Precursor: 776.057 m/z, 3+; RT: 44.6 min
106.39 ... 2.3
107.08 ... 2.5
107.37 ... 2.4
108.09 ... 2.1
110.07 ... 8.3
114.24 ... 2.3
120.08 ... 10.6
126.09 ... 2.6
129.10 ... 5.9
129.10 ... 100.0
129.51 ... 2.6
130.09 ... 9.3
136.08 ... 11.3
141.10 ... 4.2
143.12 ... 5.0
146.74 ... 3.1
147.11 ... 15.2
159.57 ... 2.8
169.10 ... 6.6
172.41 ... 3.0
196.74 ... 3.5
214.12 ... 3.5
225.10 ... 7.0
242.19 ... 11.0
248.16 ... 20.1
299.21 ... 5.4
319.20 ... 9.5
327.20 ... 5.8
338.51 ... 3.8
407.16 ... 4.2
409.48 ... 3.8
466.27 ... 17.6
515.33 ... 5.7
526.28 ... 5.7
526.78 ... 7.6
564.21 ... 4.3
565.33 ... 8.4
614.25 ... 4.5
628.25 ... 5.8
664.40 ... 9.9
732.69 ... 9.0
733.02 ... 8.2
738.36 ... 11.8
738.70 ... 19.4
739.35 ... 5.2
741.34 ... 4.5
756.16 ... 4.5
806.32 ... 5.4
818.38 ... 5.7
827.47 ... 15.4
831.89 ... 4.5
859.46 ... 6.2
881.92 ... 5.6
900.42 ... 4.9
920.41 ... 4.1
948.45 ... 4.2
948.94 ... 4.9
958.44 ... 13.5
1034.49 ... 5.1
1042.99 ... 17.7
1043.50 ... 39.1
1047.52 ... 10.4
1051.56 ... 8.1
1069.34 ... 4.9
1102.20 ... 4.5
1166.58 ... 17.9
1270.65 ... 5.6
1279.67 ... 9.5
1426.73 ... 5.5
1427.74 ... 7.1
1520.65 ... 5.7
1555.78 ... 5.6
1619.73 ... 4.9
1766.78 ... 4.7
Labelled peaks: 129.10 -> y1-18; 1043.50 -> y18(2+) iso1; 248.16 -> y2; 738.70 -> y19(3+) iso1; 1166.58 -> y10; 1042.99 -> y18(2+); 466.27 -> y4; 827.47 -> y7; 147.11 -> y1; 738.36 -> y19(3+); 136.08 -> immonium Y; 242.19 -> b2; 120.08 -> immonium F; 664.40 -> y6; 319.20 -> y3; 1279.67 -> y11; 130.09 -> y1-17; 565.33 -> y5; 110.07 -> immonium H; 1051.56 -> y9; 1427.74 -> y12 iso1; 225.10 -> internal SH; 526.28 -> y9(2+); 1555.78 -> y13; 1426.73 -> y12; 299.21 -> b3; 1034.49 -> y18-17(2+); 900.42 -> b8; 948.94 -> y16-18(2+); 831.89 -> b14(2+); 741.34 -> b13-18(2+); 141.10 -> b3-18(2+)
Sequence: IKGLDDEEFLDSHYVVFATK - secure
PTMs: none
Explained intensity: 68%
Bond coverage: 15 of 19
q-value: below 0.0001
Order taken from the database: L4-E7, S12-H13

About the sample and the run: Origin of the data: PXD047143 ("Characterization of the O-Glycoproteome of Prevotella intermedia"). Sample from Prevotella intermedia ATCC 25611 = DSM 20706. Experimental condition: strain: ATCC 25611. Protein digestion was performed with trypsin. Run on Orbitrap Fusion Lumos.